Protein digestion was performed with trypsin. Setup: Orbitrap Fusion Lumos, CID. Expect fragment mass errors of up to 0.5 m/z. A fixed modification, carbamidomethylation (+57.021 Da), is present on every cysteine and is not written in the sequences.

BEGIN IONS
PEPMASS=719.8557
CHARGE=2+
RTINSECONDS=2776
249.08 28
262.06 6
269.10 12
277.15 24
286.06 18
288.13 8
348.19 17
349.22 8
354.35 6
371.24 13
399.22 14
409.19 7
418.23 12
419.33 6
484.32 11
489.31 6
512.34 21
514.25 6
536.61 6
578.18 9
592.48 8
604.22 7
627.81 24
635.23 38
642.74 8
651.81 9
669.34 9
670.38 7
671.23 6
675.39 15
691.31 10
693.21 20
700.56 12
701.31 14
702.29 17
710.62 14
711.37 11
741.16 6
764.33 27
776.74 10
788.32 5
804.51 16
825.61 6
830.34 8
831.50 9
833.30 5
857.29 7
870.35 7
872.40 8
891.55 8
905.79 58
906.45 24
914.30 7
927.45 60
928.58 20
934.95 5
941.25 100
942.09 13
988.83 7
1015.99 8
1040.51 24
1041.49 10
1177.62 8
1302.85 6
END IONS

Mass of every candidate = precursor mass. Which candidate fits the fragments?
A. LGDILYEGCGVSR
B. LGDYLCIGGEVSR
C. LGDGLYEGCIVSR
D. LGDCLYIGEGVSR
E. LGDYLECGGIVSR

LGDILYEGCGVSR, labeled A.

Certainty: 0.99
Ion assignments:
- y2, 262.06
- y4, 418.23
- y5, 578.18
- y6, 635.23
- y7, 764.33
- y8, 927.45
- y9, 1040.51
- b3, 286.06
- b4, 399.22
- b5, 512.34
- b6, 675.39
- b7, 804.51
- b11, 1177.62
- b3-NH3, 269.10
- a4, 371.24
- a5, 484.32
- y8 isotope, 928.58
- y9 isotope, 1041.49